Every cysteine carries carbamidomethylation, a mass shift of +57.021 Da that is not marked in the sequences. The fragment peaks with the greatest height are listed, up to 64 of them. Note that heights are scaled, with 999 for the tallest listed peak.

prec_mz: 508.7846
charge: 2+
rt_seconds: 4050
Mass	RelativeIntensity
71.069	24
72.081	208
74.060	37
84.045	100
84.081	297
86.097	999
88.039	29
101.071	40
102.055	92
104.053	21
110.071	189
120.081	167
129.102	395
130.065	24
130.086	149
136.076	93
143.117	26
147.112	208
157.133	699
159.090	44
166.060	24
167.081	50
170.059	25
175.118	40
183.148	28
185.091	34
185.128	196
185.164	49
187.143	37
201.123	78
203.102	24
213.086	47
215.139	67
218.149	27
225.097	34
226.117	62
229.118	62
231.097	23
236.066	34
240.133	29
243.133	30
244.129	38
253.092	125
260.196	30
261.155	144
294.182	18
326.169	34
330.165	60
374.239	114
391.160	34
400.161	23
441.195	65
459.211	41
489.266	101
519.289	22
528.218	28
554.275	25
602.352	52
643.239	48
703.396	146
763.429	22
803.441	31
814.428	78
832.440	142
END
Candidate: ALETLDLNK [secure, 98%]
Modifications: none; Theoretical neutral mass: 1015.5550 Da; Precursor mass error: -0.3 ppm; Bond coverage: 7 of 8; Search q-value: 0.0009; Observed mass: 1015.555 Da; Residues the ladder does not order: A1-L2
Peak assignments: 86.097 is immonium L/I, 157.133 is a2, 129.102 is y1-18, 84.081 is immonium K-17, 147.112 is y1, 185.128 is b2, 130.086 is y1-17, 703.396 is y6, 261.155 is y2, 832.440 is y7, 374.239 is y3, 489.266 is y4, 84.045 is immonium E-18, 102.055 is immonium E, 201.123 is int. LD-28, 814.428 is y7-18, 215.139 is int. TL, 229.118 is int. LD, 330.165 is int. TLD, 602.352 is y5, 213.086 is int. ET-18, 244.129 is y2-17, 187.143 is int. TL-28, 74.060 is immonium T, 243.133 is int. LE, 88.039 is immonium D, 203.102 is int. ET-28, 231.097 is int. ET

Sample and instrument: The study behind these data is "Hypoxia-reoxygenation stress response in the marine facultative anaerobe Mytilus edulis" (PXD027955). Material from Mytilus edulis was analysed. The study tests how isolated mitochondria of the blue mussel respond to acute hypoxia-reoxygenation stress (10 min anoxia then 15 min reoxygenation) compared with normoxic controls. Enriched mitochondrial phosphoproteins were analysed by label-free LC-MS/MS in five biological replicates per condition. Sample details: material: digestive gland mitochondria; extract: phosphoprotein enrichment; treatment: hypoxia-reoxygenation (10 min anoxia, 15 min reoxygenation). Protein cleavage by trypsin. The mass spectrometer used for acquisition was Q Exactive.